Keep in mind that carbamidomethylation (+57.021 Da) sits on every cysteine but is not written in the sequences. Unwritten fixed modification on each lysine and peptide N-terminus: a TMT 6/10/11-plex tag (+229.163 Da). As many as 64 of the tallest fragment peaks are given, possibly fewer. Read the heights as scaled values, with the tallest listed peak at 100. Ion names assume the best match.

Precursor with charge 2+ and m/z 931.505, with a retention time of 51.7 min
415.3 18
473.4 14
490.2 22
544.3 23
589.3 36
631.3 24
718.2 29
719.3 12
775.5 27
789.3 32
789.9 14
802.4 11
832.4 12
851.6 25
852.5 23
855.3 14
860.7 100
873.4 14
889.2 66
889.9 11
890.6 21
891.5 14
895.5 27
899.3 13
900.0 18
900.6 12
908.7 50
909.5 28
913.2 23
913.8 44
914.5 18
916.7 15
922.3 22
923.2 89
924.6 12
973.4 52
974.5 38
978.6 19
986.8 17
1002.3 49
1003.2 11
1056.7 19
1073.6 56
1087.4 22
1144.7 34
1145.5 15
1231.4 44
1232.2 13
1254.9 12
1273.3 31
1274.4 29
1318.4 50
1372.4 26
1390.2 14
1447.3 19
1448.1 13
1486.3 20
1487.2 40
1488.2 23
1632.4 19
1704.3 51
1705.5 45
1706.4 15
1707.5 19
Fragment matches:
490.2  y2
589.3  y3
775.5  y5
889.2  y6
1002.3  y7
1073.6  y8
1144.7  y9
1231.4  y10
1318.4  y11
415.3  b2
544.3  b3
631.3  b4
789.3  b6
973.4  b8
1087.4  b9
1273.3  b11
1372.4  b12
718.2  b5 or y4
922.3  parent-H2O^2+
923.2  parent-NH3^2+
974.5  b8 13C
1003.2  y7 13C
1145.5  y9 13C
1232.2  y10 13C
1274.4  b11 13C
Putative peptide: GQESSAALNGEVNK
Certainty: 99%
Mods: only the fixed ones
Chemical formula: C72[13C]8H134N20[15N]2O28
Share of listed intensity explained: 49%
Precursor neutral mass: 1860.995 Da
Order taken from the database: G1-Q2, G10-E11, N13-K14

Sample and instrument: Organisms in this study: Homo sapiens and Mus musculus. Conditions of this sample: material: hippocampus; tmt channels: Ubqln2 knockout and wild type littermates mixed; method: TMT10-plex SPS-MS3, Orbitrap Fusion; fraction: 10. The peptides come from proteins digested with trypsin. Which fragmentation method? CID. Low-resolution MS/MS; allow 0.5 m/z on fragment masses.